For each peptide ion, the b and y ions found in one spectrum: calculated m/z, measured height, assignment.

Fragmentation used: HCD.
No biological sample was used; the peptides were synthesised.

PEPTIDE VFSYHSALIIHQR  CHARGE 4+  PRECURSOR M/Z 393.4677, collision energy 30
* 175.119/0.17 [y1]
* 220.622/0.31 [y3(2+)]
* 247.144/0.05 [b2]
* 277.164/0.17 [y4(2+)]
* 303.178/0.29 [y2]
* 333.706/0.05 [y5(2+)]
* 358.877/0.28 [y9(3+)]
* 390.248/0.06 [y6(2+)]
* 413.232/0.07 [y10(3+)]
* 425.767/0.02 [y7(2+)]
* 440.236/1.00 [y3]
* 442.242/0.14 [y11(3+)]
* 469.283/0.12 [y8(2+)]
* 491.265/0.09 [y12(3+)]
* 537.812/0.28 [y9(2+)]
* 553.320/0.79 [y4]
* 619.344/0.05 [y10(2+)]
* 662.860/0.06 [y11(2+)]
* 666.405/0.31 [y5]
* 779.489/0.11 [y6]
* 850.526/0.15 [y7]
* 937.558/0.28 [y8]

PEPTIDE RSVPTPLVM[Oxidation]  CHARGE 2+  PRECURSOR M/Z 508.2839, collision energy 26
* 166.053/0.84 [y1]
* 265.122/0.57 [y2]
* 319.685/0.18 [b6(2+)]
* 343.209/0.12 [b3]
* 376.227/0.12 [b7(2+)]
* 425.761/0.06 [b8(2+)]
* 475.258/0.27 [y4]
* 541.309/0.40 [b5]
* 673.359/0.07 [y6]
* 751.446/0.91 [b7]
* 850.515/1.00 [b8]

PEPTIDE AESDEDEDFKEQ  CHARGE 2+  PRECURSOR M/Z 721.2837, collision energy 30
* 147.076/0.45 [y1]
* 201.087/1.00 [b2]
* 276.119/0.07 [y2]
* 288.119/0.20 [b3]
* 403.146/0.11 [b4]
* 404.214/0.64 [y3]
* 532.189/0.10 [b5]
* 551.282/0.37 [y4]
* 666.309/0.30 [y5]
* 795.352/0.26 [y6]
* 910.379/0.35 [y7]
* 1039.422/0.21 [y8]
* 1154.448/0.17 [y9]
* 1241.480/0.51 [y10]

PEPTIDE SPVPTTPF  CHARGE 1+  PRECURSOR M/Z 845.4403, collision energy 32
* 185.092/0.22 [b2]
* 263.139/1.00 [y2]
* 284.160/0.23 [b3]
* 364.187/0.34 [y3]
* 381.213/0.11 [b4]
* 482.261/0.07 [b5]
* 562.287/0.50 [y5]
* 583.309/0.16 [b6]

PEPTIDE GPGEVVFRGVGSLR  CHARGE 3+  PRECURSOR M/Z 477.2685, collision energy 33
* 155.081/0.10 [b2]
* 175.119/0.04 [y1]
* 212.103/0.04 [b3]
* 341.146/0.02 [b4]
* 372.727/0.01 [y7(2+)]
* 432.257/0.02 [y4]
* 446.262/0.06 [y8(2+)]
* 495.796/0.18 [y9(2+)]
* 545.330/0.37 [y10(2+)]
* 588.346/0.04 [y6]
* 609.851/0.13 [y11(2+)]
* 638.362/1.00 [y12(2+)]
* 686.888/0.01 [y13(2+)]

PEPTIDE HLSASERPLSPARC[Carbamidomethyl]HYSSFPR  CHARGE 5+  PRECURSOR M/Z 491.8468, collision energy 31
* 136.589/0.02 [y2(2+)]
* 175.119/0.10 [y1]
* 251.150/0.32 [b2]
* 272.172/0.22 [y2]
* 338.182/0.02 [b3]
* 378.687/0.02 [y6(2+)]
* 391.201/0.09 [b7(2+)]
* 409.219/0.01 [b4]
* 439.728/0.01 [b8(2+)]
* 459.888/0.02 [y11(3+)]
* 468.257/0.03 [b13(3+)]
* 496.270/0.09 [b9(2+)]
* 506.272/0.46 [y4]
* 521.600/0.09 [b14(3+)]
* 539.786/0.09 [b10(2+)]
* 558.944/0.07 [y14(3+)]
* 567.286/1.00 [b15(3+)]
* 588.312/0.01 [b11(2+)]
* 593.304/0.72 [y5]
* 610.978/0.02 [y15(3+)]
* 621.641/0.04 [b16(3+)]
* 623.831/0.02 [b12(2+)]
* 640.801/0.02 [y10(2+)]
* 650.651/0.02 [b17(3+)]
* 653.992/0.02 [y16(3+)]
* 679.662/0.04 [b18(3+)]
* 683.002/0.17 [y17(3+)]
* 689.328/0.11 [y11(2+)]
* 706.681/0.14 [y18(3+)]
* 732.844/0.04 [y12(2+)]
* 735.692/0.24 [y19(3+)]
* 756.367/0.06 [y6]
* 773.387/0.02 [y20(3+)]
* 781.896/0.13 [b14(2+)]
* 789.386/0.02 [y13(2+)]
* 837.912/0.03 [y14(2+)]
* 850.426/0.02 [b15(2+)]

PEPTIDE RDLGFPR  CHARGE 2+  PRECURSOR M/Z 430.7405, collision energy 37
* 175.119/1.00 [y1]
* 272.135/0.44 [b2]
* 272.172/0.35 [y2]
* 343.685/0.03 [b6(2+)]
* 385.219/0.11 [b3]
* 419.240/0.10 [y3]
* 442.241/0.83 [b4]
* 476.262/0.53 [y4]
* 686.362/0.21 [b6]
* 704.373/0.81 [y6]

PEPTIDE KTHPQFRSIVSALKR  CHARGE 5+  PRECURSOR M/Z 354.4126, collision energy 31
* 175.119/0.94 [y1]
* 184.108/0.03 [b3(2+)]
* 208.653/0.12 [y3(2+)]
* 232.634/0.02 [b4(2+)]
* 244.171/0.08 [y4(2+)]
* 287.687/0.18 [y5(2+)]
* 303.214/1.00 [y2]
* 328.179/0.03 [b8(3+)]
* 337.221/0.08 [y6(2+)]
* 367.209/0.05 [b3]
* 392.912/0.07 [y10(3+)]
* 416.298/0.59 [y3]
* 435.598/0.13 [y11(3+)]
* 467.949/0.36 [y12(3+)]
* 487.335/0.38 [y4]
* 515.330/0.03 [y9(2+)]
* 548.307/0.06 [b9(2+)]
* 574.367/0.86 [y5]
* 588.864/0.35 [y10(2+)]
* 597.841/0.03 [b10(2+)]
* 641.357/0.03 [b11(2+)]
* 652.893/0.44 [y11(2+)]
* 673.436/0.17 [y6]
* 701.420/0.13 [y12(2+)]
* 873.552/0.03 [y8]

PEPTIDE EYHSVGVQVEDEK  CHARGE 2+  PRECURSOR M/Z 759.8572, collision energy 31
* 147.113/0.48 [y1]
* 276.155/0.34 [y2]
* 391.182/0.24 [y3]
* 430.172/0.95 [b3]
* 517.204/0.39 [b4]
* 520.225/0.25 [y4]
* 613.804/0.96 [y11(2+)]
* 747.352/0.20 [y6]
* 903.442/1.00 [y8]
* 1002.510/0.29 [y9]
* 1089.542/0.99 [y10]